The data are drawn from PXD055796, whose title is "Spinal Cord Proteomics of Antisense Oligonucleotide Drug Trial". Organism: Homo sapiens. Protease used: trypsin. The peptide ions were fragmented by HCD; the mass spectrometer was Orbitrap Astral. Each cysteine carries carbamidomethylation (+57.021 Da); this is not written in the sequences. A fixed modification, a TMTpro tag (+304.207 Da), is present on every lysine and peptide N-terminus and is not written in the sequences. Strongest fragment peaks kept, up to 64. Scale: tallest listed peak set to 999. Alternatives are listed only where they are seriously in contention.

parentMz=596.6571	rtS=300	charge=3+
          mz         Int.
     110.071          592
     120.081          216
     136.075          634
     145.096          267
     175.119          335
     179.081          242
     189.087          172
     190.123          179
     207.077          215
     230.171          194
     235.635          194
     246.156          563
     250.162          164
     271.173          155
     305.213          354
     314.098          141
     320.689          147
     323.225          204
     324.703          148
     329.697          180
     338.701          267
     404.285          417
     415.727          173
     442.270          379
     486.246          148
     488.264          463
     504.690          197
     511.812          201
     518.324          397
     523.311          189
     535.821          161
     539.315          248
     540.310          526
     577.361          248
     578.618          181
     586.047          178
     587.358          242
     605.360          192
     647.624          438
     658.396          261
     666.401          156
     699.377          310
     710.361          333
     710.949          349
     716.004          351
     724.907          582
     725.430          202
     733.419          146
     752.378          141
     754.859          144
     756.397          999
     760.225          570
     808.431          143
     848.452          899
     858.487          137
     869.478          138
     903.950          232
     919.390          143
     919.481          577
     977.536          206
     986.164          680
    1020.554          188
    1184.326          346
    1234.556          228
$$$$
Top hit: VNSAGDAIGLQPDAR
Estimated probability: 0.99
Mods: only the fixed ones
Error: -0.2 ppm
Bonds covered: 10 of 14
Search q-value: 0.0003
From protein: Rap guanine nucleotide exchange factor 3 (RAPGEF3, O95398)
Location: 604-618
Taxon: Homo sapiens
Order taken from the database: A4-G5, L10-D13
Peak assignments: y1 +R at 175.119; y2 +A at 246.156; y6 at 699.377; y7 +G at 756.397; y8 +I at 869.478; b1 +V at 404.285; b2 +N at 518.324; b3 +S at 605.360; b5 +AG at 733.419; b6 +D at 848.452; b7 +A at 919.481; b3-H2O at 587.358; b4-H2O at 658.396; a3 at 577.361; cleaved tag at 305.213